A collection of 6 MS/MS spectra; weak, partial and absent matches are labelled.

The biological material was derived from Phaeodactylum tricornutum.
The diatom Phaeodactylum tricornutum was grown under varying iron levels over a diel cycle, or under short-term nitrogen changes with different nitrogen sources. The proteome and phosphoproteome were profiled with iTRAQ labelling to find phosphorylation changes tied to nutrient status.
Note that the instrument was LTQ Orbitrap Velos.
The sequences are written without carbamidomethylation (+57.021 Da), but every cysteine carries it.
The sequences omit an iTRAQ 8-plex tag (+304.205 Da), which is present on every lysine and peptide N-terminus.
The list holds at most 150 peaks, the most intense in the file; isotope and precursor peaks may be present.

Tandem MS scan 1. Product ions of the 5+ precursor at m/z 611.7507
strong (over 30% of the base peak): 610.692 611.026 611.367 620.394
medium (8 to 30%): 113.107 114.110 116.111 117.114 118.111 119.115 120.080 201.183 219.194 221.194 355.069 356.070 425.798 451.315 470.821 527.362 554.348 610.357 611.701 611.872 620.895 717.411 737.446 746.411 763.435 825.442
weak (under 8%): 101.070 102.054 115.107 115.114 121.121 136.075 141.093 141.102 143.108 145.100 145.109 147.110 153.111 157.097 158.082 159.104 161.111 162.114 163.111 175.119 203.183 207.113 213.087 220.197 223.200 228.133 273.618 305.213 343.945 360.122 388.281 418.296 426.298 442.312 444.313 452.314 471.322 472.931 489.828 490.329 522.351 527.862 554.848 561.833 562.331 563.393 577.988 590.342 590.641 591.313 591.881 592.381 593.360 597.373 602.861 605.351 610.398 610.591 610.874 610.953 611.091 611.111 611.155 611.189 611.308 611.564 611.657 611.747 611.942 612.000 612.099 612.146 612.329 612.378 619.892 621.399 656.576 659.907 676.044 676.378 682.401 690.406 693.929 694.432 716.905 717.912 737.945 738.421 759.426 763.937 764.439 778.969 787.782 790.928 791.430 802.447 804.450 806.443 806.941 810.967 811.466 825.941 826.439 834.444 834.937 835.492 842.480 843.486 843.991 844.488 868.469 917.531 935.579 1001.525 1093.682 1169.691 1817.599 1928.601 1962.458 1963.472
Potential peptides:
  IKQENPDM(ox)SFGELGKK selected as M+1 (99%)
Intensity explained: 38%
Backbone bonds with an ion: 14 of 15
Order not fixed by the main ion series: N5-P6
Peak annotations: 101.070 [imm Q]; 102.054 [imm E]; 113.107 [reporter]; 114.110 [reporter]; 115.107 [reporter]; 115.114 [reporter]; 116.111 [reporter]; 117.114 [reporter]; 118.111 [reporter]; 119.115 [reporter]; 121.121 [reporter]; 213.087 [int(PD)]; 305.213 [whole tag]; 360.122 [int(PDM(ox))]; 418.296 [b1]; 425.798 [b2(2+)]; 426.298 [b2(2+) M+1]; 442.312 [y2(2+)]; 451.315 [y1]; 452.314 [y1 M+1]; 470.821 [y3(2+)]; 471.322 [y3(2+) M+1]; 489.828 [b3(2+)]; 490.329 [int(GK)]; 527.362 [y4(2+)]; 527.862 [y4(2+) M+1]; 554.348 [b4(2+)]; 554.848 [b4(2+) M+1]; 591.881 [y5(2+)]; 592.381 [y5(2+) M+1]; 602.861 [b5-17(2+)]; 620.394 [y6(2+)]; 620.895 [y6(2+) M+1]; 621.399 [y6(2+) M+2]; 659.907 [b6(2+)]; 690.406 [int(KQE)]; 693.929 [y7(2+)]; 694.432 [y7(2+) M+1]; 717.411 [b7(2+)]; 717.912 [b7(2+) M+1]; 737.446 [y8(2+)]; 737.945 [y8(2+) M+1]; 778.969 [y9-64(2+)]; 790.928 [b8(2+)]; 791.430 [b8(2+) M+1]; 802.447 [y9-17(2+)]; 804.450 [int(KQEN)]; 810.967 [y9(2+)]; 811.466 [y9(2+) M+1]; 825.442 [b9-18(2+)]; 825.941 [b9-18(2+) M+1]; 826.439 [b9-18(2+) M+2]; 834.444 [b9(2+)]; 834.937 [b9(2+) M+1]; 868.469 [y10(2+)]

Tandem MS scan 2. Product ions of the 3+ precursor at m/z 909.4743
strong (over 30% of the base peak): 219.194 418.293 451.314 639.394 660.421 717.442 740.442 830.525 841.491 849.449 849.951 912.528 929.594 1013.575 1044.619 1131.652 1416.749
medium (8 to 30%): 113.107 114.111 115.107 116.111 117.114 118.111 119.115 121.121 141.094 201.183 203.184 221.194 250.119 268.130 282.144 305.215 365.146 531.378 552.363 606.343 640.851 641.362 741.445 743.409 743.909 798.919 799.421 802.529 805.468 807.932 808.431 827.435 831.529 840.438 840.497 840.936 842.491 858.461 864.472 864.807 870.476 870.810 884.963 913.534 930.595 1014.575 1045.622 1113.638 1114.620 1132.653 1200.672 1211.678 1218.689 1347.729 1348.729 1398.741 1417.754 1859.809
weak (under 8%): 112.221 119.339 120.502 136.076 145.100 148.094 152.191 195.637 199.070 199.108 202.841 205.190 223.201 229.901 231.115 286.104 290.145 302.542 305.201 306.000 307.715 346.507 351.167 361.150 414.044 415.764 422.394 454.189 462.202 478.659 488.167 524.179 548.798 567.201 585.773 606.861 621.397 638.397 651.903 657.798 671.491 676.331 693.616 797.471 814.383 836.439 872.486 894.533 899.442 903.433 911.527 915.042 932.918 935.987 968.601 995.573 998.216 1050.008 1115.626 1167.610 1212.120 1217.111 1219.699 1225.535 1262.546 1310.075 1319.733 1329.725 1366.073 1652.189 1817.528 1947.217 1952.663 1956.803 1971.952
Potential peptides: no reliable match

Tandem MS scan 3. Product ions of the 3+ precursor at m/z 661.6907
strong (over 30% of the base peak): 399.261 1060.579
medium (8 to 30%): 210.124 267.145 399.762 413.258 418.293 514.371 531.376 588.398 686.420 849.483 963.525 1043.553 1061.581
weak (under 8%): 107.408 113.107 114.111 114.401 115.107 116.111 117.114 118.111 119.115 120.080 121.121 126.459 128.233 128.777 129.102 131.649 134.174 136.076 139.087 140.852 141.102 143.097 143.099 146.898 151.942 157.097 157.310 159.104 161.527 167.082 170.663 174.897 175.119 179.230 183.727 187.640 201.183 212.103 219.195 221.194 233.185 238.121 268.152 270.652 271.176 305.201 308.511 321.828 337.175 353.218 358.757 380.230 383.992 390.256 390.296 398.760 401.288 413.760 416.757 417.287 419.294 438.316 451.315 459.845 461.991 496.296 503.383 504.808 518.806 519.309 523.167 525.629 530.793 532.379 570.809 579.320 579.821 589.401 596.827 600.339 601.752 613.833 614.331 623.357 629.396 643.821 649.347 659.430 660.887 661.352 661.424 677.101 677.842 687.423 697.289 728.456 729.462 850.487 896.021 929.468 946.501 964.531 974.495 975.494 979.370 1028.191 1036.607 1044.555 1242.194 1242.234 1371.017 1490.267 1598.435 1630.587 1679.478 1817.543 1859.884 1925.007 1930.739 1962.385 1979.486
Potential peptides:
  LIGAS(ph)PPNYGDLLLR (99%)
Intensity explained: 50%
Backbone bonds with an ion: 12 of 14
Order not fixed by the main ion series: A4-S5
Peak annotations: 113.107 [reporter]; 114.111 [reporter]; 115.107 [reporter]; 116.111 [reporter]; 117.114 [reporter]; 118.111 [reporter]; 119.115 [reporter]; 121.121 [reporter]; 136.076 [imm Y]; 175.119 [y1]; 212.103 [int(PN)]; 271.176 [y2-17]; 401.288 [y3]; 418.293 [b1]; 419.294 [b1 M+1]; 503.383 [a2]; 514.371 [y4]; 530.793 [y9(2+)]; 531.376 [b2]; 532.379 [b2 M+1]; 570.809 [y10-17(2+)]; 579.320 [y10(2+)]; 579.821 [y10(2+) M+1]; 588.398 [b3]; 589.401 [b3 M+1]; 613.833 [y11-98(2+)]; 614.331 [y11-98(2+) M+1]; 629.396 [y5]; 649.347 [y12-98(2+)]; 686.420 [y6]; 687.423 [y6 M+1]; 728.456 [b5-98]; 729.462 [b5-98 M+1]; 849.483 [y7]; 850.487 [y7 M+1]; 946.501 [y8-17]; 963.525 [y8]; 964.531 [y8 M+1]; 1036.607 [b8-98]; 1043.553 [y9-17]; 1044.555 [y9-17 M+1]; 1060.579 [y9]; 1061.581 [y9 M+1]

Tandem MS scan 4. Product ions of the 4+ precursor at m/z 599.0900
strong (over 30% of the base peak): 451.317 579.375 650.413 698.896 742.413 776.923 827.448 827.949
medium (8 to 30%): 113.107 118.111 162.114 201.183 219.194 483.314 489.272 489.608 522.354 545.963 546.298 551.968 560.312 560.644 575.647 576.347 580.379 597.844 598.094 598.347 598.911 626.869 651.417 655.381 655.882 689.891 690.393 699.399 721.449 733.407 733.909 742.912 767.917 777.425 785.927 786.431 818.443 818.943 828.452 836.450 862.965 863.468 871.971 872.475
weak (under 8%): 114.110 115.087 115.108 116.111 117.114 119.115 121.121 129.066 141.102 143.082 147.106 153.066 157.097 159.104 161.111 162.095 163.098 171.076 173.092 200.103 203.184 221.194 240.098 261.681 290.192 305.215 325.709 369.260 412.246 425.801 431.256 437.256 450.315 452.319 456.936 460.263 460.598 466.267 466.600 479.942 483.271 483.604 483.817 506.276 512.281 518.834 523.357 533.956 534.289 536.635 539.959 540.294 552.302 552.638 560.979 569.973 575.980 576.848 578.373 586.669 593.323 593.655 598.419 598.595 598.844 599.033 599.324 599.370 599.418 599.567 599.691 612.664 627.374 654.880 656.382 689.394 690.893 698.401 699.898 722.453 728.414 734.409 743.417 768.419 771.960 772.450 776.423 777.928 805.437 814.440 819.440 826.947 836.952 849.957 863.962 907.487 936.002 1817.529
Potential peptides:
  KLDADTGSSSTAAGAK selected as M+1 (99%)
Intensity explained: 65%
Backbone bonds with an ion: 15 of 15
Order not fixed by the main ion series: none
Peak annotations: 113.107 [reporter]; 114.110 [reporter]; 115.087 [int(AA-28)]; 115.108 [reporter]; 116.111 [reporter]; 117.114 [reporter]; 118.111 [reporter]; 119.115 [reporter]; 121.121 [reporter]; 129.066 [int(AG)]; 143.082 [int(AA)]; 173.092 [int(TA)]; 200.103 [int(AAG)]; 261.681 [y2(2+)]; 290.192 [y3(2+)]; 305.215 [whole tag]; 325.709 [y4(2+)]; 369.260 [b1(2+)]; 425.801 [b2(2+)]; 451.317 [y1]; 452.319 [y1 M+1]; 483.314 [b3(2+)]; 483.817 [b3(2+) M+1]; 518.834 [b4(2+)]; 522.354 [y2]; 523.357 [y2 M+1]; 576.347 [b5(2+)]; 576.848 [b5(2+) M+1]; 579.375 [y3]; 580.379 [y3 M+1]; 598.844 [precursor(4+)]; 626.869 [b6(2+)]; 627.374 [b6(2+) M+1]; 650.413 [y4]; 651.417 [y4 M+1]; 655.381 [b7(2+)]; 655.882 [b7(2+) M+1]; 656.382 [b7(2+) M+2]; 689.891 [b8-18(2+)]; 690.393 [b8-18(2+) M+1]; 690.893 [b8-18(2+) M+2]; 698.896 [b8(2+)]; 699.399 [b8(2+) M+1]; 699.898 [b8(2+) M+2]; 721.449 [y5]; 722.453 [y5 M+1]; 733.407 [b9-18(2+)]; 733.909 [b9-18(2+) M+1]; 734.409 [b9-18(2+) M+2]; 742.413 [b9(2+)]; 742.912 [b9(2+) M+1]; 743.417 [b9(2+) M+2]; 776.923 [b10-18(2+)]; 777.425 [b10-18(2+) M+1]; 777.928 [b10-18(2+) M+2]; 785.927 [b10(2+)]; 786.431 [b10(2+) M+1]; 827.448 [b11-18(2+)]; 827.949 [b11-18(2+) M+1]; 828.452 [b11-18(2+) M+2]; 836.450 [b11(2+)]; 836.952 [b11(2+) M+1]; 862.965 [b12-18(2+)]; 863.468 [b12-18(2+) M+1]; 863.962 [b12-18(2+) M+2]; 871.971 [b12(2+)]; 872.475 [b12(2+) M+1]; 907.487 [b13(2+)]; 936.002 [b14(2+)]

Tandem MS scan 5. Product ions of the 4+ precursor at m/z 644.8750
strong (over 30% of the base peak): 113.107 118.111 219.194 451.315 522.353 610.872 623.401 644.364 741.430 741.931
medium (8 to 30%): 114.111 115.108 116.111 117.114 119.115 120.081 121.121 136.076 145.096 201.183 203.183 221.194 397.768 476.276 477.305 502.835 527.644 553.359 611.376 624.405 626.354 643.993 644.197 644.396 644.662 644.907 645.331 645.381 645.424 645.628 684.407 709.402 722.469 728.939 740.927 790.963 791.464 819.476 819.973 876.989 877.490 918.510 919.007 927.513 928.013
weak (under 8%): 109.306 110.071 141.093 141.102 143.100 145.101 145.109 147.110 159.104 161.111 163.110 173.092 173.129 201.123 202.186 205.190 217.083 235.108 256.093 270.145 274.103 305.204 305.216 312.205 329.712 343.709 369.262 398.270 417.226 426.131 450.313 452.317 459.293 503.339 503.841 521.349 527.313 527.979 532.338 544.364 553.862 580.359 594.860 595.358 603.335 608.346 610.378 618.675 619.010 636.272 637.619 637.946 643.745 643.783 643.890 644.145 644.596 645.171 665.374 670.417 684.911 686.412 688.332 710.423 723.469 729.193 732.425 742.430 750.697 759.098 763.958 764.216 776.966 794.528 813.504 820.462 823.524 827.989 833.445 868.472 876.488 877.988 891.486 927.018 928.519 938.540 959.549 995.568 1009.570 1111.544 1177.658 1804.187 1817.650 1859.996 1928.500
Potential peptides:
  GKPLTDFNVGDTVTAK selected as M+1 (98%)
Intensity explained: 61%
Backbone bonds with an ion: 13 of 15
Order not fixed by the main ion series: G1-K2, P3-L4
Peak annotations: 113.107 [reporter]; 114.111 [reporter]; 115.108 [reporter]; 116.111 [reporter]; 117.114 [reporter]; 118.111 [reporter]; 119.115 [reporter]; 121.121 [reporter]; 145.096 [int(TA-28)]; 173.092 [int(TA)]; 173.129 [int(TV-28)]; 201.123 [int(TV)]; 217.083 [int(TD)]; 256.093 [int(GDT-18)]; 274.103 [int(GDT)]; 305.216 [whole tag]; 312.205 [y3(2+)]; 397.768 [b2(2+)]; 398.270 [b2(2+) M+1]; 451.315 [y1]; 452.317 [y1 M+1]; 502.835 [b4(2+)]; 503.339 [b4(2+) M+1]; 503.841 [b4(2+) M+2]; 522.353 [y2]; 544.364 [b5-18(2+)]; 553.359 [b5(2+)]; 553.862 [b5(2+) M+1]; 610.872 [b6(2+)]; 611.376 [b6(2+) M+1]; 623.401 [y3]; 624.405 [y3 M+1]; 684.407 [b7(2+)]; 684.911 [b7(2+) M+1]; 688.332 [int(PLTDFN)]; 722.469 [y4]; 723.469 [y4 M+1]; 732.425 [b8-18(2+)]; 741.430 [b8(2+)]; 741.931 [b8(2+) M+1]; 742.430 [b8(2+) M+2]; 790.963 [b9(2+)]; 791.464 [b9(2+) M+1]; 794.528 [b2]; 819.476 [b10(2+)]; 819.973 [b10(2+) M+1]; 820.462 [b10(2+) M+2]; 823.524 [y5]; 868.472 [b11-17(2+)]; 876.989 [b11(2+)]; 877.490 [b11(2+) M+1]; 877.988 [b11(2+) M+2]; 891.486 [y14(2+)]; 918.510 [b12-18(2+)]; 919.007 [b12-18(2+) M+1]; 927.513 [b12(2+)]; 928.013 [b12(2+) M+1]; 928.519 [b12(2+) M+2]; 938.540 [y6]; 995.568 [y7]

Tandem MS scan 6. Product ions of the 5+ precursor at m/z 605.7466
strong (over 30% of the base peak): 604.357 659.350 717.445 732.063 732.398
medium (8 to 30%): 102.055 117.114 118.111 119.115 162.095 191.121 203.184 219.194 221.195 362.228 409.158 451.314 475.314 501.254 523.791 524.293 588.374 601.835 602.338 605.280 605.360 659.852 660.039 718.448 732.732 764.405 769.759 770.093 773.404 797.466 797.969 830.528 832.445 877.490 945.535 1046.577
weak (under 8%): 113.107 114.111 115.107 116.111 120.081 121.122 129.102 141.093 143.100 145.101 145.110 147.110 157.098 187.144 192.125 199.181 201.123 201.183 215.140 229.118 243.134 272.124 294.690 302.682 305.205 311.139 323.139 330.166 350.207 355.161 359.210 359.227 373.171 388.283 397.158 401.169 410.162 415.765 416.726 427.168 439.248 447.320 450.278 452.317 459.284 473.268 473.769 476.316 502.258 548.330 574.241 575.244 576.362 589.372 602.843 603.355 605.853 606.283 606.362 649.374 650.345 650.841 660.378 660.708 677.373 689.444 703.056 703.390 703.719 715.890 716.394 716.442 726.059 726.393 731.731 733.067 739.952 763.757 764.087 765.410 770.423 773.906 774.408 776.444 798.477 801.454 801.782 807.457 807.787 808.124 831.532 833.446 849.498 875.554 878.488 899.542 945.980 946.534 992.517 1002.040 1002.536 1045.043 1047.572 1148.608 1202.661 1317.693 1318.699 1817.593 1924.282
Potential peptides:
  GIEILSEKDIDGVTIDEHK selected as M+1 (99%)
Intensity explained: 65%
Backbone bonds with an ion: 17 of 18
Order not fixed by the main ion series: G12-V13
Peak annotations: 102.055 [imm E]; 113.107 [reporter]; 114.111 [reporter]; 115.107 [reporter]; 116.111 [reporter]; 117.114 [reporter]; 118.111 [reporter]; 119.115 [reporter]; 121.122 [reporter]; 129.102 [int(GV-28)]; 157.098 [int(GV)]; 187.144 [int(TI-28)]; 201.123 [int(LS)]; 215.140 [int(TI)]; 229.118 [int(DI)]; 243.134 [int(IE)]; 272.124 [int(DGV)]; 294.690 [y2(2+)]; 330.166 [int(LSE)]; 350.207 [y3-18(2+)]; 359.210 [y3(2+)]; 362.228 [b1]; 373.171 [int(DGVT)]; 401.169 [int(DIDG)]; 416.726 [y4(2+)]; 447.320 [a2]; 451.314 [y1]; 452.317 [y1 M+1]; 473.268 [y5(2+)]; 473.769 [y5(2+) M+1]; 475.314 [b2]; 476.316 [b2 M+1]; 523.791 [y6(2+)]; 524.293 [y6(2+) M+1]; 548.330 [int(KD)]; 576.362 [a3]; 588.374 [y2]; 589.372 [y2 M+1]; 601.835 [y8(2+)]; 602.338 [y8(2+) M+1]; 602.843 [y8(2+) M+2]; 649.374 [int(SEK)]; 650.345 [y9-18(2+)]; 650.841 [y9-18(2+) M+1]; 659.350 [y9(2+)]; 659.852 [y9(2+) M+1]; 660.039 [y12(3+)]; 660.378 [y12(3+) M+1]; 660.708 [y12(3+) M+2]; 677.373 [int(EKD)]; 689.444 [a4]; 703.056 [y13(3+)]; 703.390 [y13(3+) M+1]; 703.719 [y13(3+) M+2]; 715.890 [y10(2+)]; 716.394 [y10(2+) M+1]; 717.445 [b4]; 718.448 [b4 M+1]; 732.063 [y14(3+)]; 732.398 [y14(3+) M+1]; 732.732 [y14(3+) M+2]; 733.067 [y14(3+) M+3]; 739.952 [b8(2+)]; 764.405 [y11-18(2+)]; 769.759 [y15(3+)]; 770.093 [y15(3+) M+1]; 770.423 [y15(3+) M+2]; 773.404 [y11(2+)]; 773.906 [y11(2+) M+1]; 774.408 [y11(2+) M+2]; 776.444 [int(KDID)]; 797.466 [b9(2+)]; 797.969 [b9(2+) M+1]; 798.477 [b9(2+) M+2]; 807.457 [y16(3+)]; 807.787 [y16(3+) M+1]; 808.124 [y16(3+) M+2]; 830.528 [b5]; 831.532 [b5 M+1]; 832.445 [y4]; 833.446 [y4 M+1]; 899.542 [b6-18]; 945.535 [y5]; 946.534 [y5 M+1]; 1202.661 [y8]; 1317.693 [y9]; 1318.699 [y9 M+1]